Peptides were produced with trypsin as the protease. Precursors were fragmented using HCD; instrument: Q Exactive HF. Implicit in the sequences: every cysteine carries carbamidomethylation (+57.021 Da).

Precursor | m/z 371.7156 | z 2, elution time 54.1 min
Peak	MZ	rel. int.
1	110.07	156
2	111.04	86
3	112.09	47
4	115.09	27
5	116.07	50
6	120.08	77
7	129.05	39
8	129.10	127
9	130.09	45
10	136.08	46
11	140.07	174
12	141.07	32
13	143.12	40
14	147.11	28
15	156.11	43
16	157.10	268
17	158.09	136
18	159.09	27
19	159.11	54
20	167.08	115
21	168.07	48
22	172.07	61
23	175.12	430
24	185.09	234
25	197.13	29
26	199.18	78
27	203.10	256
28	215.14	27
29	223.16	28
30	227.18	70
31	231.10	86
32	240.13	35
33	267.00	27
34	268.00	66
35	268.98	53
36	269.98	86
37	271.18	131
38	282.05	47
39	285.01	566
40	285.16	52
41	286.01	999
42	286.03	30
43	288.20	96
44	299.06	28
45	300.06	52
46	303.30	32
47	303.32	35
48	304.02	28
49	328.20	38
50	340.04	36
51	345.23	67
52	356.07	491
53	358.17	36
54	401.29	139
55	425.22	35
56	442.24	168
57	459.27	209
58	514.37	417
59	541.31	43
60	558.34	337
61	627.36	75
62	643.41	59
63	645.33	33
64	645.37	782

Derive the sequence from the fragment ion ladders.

The precursor appears at m/z 371.7156 with charge 2+; its neutral mass is 741.417 Da.

Series: y; read from: C-terminus; start: water plus a proton (19.018):
y1 175.12: +156.10 = R
y2 288.20: +113.08 = L/I
y3 345.23: +57.03 = G
y4 459.27: +114.04 = N
y5 558.34: +99.07 = V
y6 645.37: +87.03 = S
Beyond the last y ion, up to the whole peptide (MH+): 97.05 = P

The matching peptide is PSVNGIR; 741.413 Da is its calculated mass. These steps cannot tell L from I.

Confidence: confident
Peak labels: 112.09 [immonium R-17] | 157.10 [a2] | 158.09 [y1-17] | 167.08 [b2-18] | 175.12 [y1] | 185.09 [b2] | 271.18 [y2-17] | 285.16 [int(NGI)] | 288.20 [y2] | 328.20 [y3-17] | 345.23 [y3] | 358.17 [int(SVNG)] | 442.24 [y4-17] | 459.27 [y4] | 541.31 [y5-17] | 558.34 [y5] | 627.36 [y6-18] | 645.37 [y6]